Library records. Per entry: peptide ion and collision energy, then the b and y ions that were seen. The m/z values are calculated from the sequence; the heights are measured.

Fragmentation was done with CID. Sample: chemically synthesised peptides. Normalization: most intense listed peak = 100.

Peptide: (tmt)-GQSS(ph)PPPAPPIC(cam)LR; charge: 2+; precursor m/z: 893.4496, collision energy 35
287.192	2% (b1)
415.250	5% (b2)
502.282	2% (b3)
561.318	1% (y4)
642.812	1% (y11^2)
658.370	7% (y5)
669.281	3% (b4)
750.357	1% (y13^2)
755.423	20% (y6)
766.333	1% (b5)
826.460	6% (y7)
863.386	7% (b6)
923.513	2% (y8)
1020.566	4% (y9)
1031.476	9% (b8)
1117.619	100% (y10)
1128.529	2% (b9)
1371.649	1% (y12)
1611.780	1% (b13)

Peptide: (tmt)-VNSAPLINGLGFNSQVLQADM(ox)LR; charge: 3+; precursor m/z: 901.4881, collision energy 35
288.203	5% (y2)
329.239	5% (b1)
375.184	3% (y6^2)
431.726	3% (y7^2)
435.238	16% (y3)
443.282	6% (b2)
530.314	10% (b3)
545.290	5% (y9^2)
550.265	43% (y4)
588.806	10% (y10^2)
601.351	52% (b4)
621.302	54% (y5)
645.827	10% (y11^2)
698.403	17% (b5)
719.361	17% (y12^2)
747.872	17% (y13^2)
749.361	94% (y6)
804.414	11% (y14^2)
811.488	22% (b6)
832.925	32% (y15^2)
862.445	100% (y7)
889.946	21% (y16^2)
924.572	57% (b7)
946.488	16% (y17^2)
961.514	24% (y8)
1003.030	5% (y18^2)
1038.615	33% (b8)
1051.557	17% (y19^2)
1087.075	5% (y20^2)
1089.572	22% (y9)
1095.636	5% (b9)
1130.591	2% (y21^2)
1176.604	19% (y10)
1187.613	6% (y22^2)
1208.720	49% (b10)
1265.741	25% (b11)
1290.647	16% (y11)
1412.810	17% (b12)
1437.715	3% (y12)
1494.737	16% (y13)
1526.853	3% (b13)
1778.885	2% (y16)

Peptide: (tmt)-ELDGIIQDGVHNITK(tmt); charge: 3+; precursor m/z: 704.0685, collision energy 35
359.213	6% (b1)
376.276	26% (y1)
421.258	39% (y5^2)
470.793	2% (y6^2)
472.297	4% (b2)
477.323	100% (y2)
499.303	56% (y7^2)
587.324	45% (b3)
590.407	60% (y3)
620.846	3% (y9^2)
644.345	8% (b4)
677.388	7% (y10^2)
757.429	44% (b5)
760.899	79% (b12^2)
762.441	34% (y12^2)
817.441	51% (b13^2)
819.954	3% (y13^2)
841.509	36% (y5)
867.965	8% (b14^2)
870.513	34% (b6)
876.496	6% (y14^2)
940.578	4% (y6)
997.599	6% (y7)
998.572	12% (b7)
1112.626	7% (y8)
1113.599	60% (b8)
1170.620	14% (b9)
1240.685	2% (y9)
1269.689	39% (b10)

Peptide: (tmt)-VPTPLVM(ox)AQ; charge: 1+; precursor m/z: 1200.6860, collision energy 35
365.149	2% (y3)
426.291	1% (b2)
464.217	4% (y4)
527.339	25% (b3)
674.354	38% (y6)
737.476	37% (b5)
775.402	1% (y7)
836.544	80% (b6)
872.455	100% (y8)
983.580	28% (b7)
1054.617	35% (b8)

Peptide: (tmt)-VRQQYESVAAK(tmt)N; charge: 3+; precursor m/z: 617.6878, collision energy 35
243.174	3% (b2^2)
307.203	7% (b3^2)
316.700	3% (y4^2)
329.239	3% (b1)
371.232	10% (b4^2)
452.764	12% (b5^2)
474.272	5% (y7^2)
485.340	7% (b2)
490.319	27% (y2)
517.285	77% (b6^2)
555.803	2% (y8^2)
560.801	62% (b7^2)
561.356	100% (y3)
610.335	28% (b8^2)
613.398	2% (b3)
632.393	53% (y4)
645.854	87% (b9^2)
681.372	43% (b10^2)
731.461	12% (y5)
741.457	7% (b4)
761.912	13% (y11^2)
818.493	28% (y6)
860.001	2% (b11^2)
904.520	2% (b5)
947.536	5% (y7)
1033.563	5% (b6)
1110.599	2% (y8)
1120.595	7% (b7)
1219.663	5% (b8)
1290.700	2% (b9)
1361.737	3% (b10)

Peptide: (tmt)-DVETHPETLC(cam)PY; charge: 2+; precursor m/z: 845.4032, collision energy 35
279.134	10% (y2)
345.197	4% (b1)
439.165	18% (y3)
444.266	2% (b2)
519.259	17% (b7^2)
569.783	14% (b8^2)
573.308	16% (b3)
626.325	28% (b9^2)
653.296	1% (y5)
674.356	13% (b4)
706.340	100% (b10^2)
754.866	3% (b11^2)
782.339	1% (y6)
811.415	73% (b5)
879.392	32% (y7)
1016.451	3% (y8)
1037.510	14% (b7)
1117.498	4% (y9)
1138.558	5% (b8)
1251.642	25% (b9)
1345.609	2% (y11)
1411.672	12% (b10)